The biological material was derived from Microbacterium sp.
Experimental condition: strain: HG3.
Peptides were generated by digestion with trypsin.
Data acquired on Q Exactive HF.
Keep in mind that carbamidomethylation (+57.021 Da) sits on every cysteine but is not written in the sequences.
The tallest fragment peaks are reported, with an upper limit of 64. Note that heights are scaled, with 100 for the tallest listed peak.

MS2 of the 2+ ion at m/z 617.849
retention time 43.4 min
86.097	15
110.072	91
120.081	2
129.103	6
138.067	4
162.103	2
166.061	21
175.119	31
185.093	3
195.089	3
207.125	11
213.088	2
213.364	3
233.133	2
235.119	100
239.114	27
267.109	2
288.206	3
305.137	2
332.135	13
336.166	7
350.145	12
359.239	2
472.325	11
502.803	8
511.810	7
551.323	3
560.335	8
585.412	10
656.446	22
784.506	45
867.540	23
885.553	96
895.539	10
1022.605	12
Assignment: DPHTQAILALR
Match probability: 0.99
Modifications: none
Backbone bonds with an ion: 10 of 10
Order not shown by the fragments: none
Marked peaks: {"175.119": "y1", "288.206": "y2", "359.239": "y3", "472.325": "y4", "585.412": "y5", "656.446": "y6", "784.506": "y7", "885.553": "y8", "1022.605": "y9", "511.810": "y9++", "560.335": "y10++", "213.088": "b2", "350.145": "b3", "867.540": "y8-H2O", "502.803": "y9-H2O++", "332.135": "b3-H2O", "185.093": "a2", "207.125": "internal PH-CO", "235.119": "internal PH", "239.114": "internal HT", "336.166": "internal PHT", "86.097": "imm(L/I)", "110.072": "imm(H)"}